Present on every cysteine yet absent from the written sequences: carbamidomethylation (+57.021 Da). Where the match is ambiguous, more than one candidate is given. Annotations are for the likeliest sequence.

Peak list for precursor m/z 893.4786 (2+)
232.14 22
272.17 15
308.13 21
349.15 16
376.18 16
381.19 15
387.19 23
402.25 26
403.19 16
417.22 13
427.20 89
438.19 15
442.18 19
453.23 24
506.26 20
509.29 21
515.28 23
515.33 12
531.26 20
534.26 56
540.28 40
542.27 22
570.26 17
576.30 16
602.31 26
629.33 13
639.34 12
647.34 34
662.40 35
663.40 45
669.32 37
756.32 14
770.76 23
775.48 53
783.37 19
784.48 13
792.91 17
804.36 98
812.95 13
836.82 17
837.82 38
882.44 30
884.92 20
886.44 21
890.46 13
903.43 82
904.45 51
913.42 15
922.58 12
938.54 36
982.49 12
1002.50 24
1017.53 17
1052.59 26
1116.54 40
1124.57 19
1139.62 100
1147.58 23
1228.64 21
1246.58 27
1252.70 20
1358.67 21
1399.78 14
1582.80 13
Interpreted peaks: 232.14 [y2 +GR], 402.25 [y4 +AV], 515.33 [y5 +L], 662.40 [y6 +F], 775.48 [y7 +I], 938.54 [y8 +Y], 1052.59 [y9 +N], 1139.62 [y10 +S], 1252.70 [y11 +L], 1399.78 [y12 +F], 387.19 [b4], 534.26 [b5 +F], 647.34 [b6 +L], 1124.57 [b10], 792.91 [y14-17^2+], 629.33 [b6-18], 506.26 [a5], 376.18 [int DFL]
Proposed sequence: LASDFLSNYIFLAVGR (prob. 0.99)
PTMs: none
Calculated mass: 1784.9461 Da
Precursor error: -1.9 ppm
Backbone bonds with an ion: 10 of 15
Species: Arabidopsis thaliana
Residues whose order the peaks leave open: L1-D4, A13-V14, G15-R16

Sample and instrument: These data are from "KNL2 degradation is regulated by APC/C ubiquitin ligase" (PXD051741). Origin (species): Arabidopsis thaliana. Recorded for this sample: extract: IgG bead affinity purification, in-gel tryptic digest. Cleaved with trypsin. Instrument = maXis.